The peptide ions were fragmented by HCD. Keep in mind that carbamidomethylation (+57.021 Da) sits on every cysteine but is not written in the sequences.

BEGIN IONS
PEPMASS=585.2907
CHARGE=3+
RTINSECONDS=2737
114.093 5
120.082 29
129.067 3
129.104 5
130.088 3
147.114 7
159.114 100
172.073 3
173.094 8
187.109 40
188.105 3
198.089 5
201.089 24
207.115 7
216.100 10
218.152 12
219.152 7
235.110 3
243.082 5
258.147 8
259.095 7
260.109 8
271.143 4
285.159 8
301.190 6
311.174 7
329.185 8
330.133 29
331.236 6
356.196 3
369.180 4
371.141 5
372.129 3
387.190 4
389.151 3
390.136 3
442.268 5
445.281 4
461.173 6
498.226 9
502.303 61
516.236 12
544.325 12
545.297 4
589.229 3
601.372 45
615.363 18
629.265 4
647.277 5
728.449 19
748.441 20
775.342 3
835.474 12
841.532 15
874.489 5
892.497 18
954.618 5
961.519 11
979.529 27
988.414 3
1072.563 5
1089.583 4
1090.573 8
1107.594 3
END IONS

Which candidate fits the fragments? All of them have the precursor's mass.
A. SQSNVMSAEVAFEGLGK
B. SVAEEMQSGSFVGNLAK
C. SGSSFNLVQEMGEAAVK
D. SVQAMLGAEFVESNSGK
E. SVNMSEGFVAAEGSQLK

Answer: B

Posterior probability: 99%
Annotated peaks: 147.114 (y1); 218.152 (y2); 331.236 (y3); 445.281 (y4); 502.303 (y5); 601.372 (y6); 301.190 (y6++); 748.441 (y7); 835.474 (y8); 892.497 (y9); 979.529 (y10); 1107.594 (y11); 187.109 (b2); 258.147 (b3); 387.190 (b4); 516.236 (b5); 647.277 (b6); 775.342 (b7); 129.104 (y1-H2O); 130.088 (y1-NH3); 874.489 (y9-H2O); 961.519 (y10-H2O); 1089.583 (y11-H2O); 1090.573 (y11-NH3); 545.297 (y11-H2O++); 369.180 (b4-H2O); 498.226 (b5-H2O); 629.265 (b6-H2O); 988.414 (b10-H2O); 159.114 (a2); 172.073 (internal GN); 173.094 (internal AE-CO); 188.105 (internal QS-CO); 198.089 (internal QS-H2O); 201.089 (internal AE); 207.115 (internal SF-CO); 216.100 (internal QS); 235.110 (internal SF); 259.095 (internal EE); 260.109 (internal MQ); 271.143 (internal VGN); 285.159 (internal GNL); 330.133 (internal AEE); 356.196 (internal GNLA); 371.141 (internal EMQ-H2O); 372.129 (internal EEM-H2O); 389.151 (internal EMQ); 390.136 (internal EEM); 461.173 (internal AEEM); 120.082 (F immonium)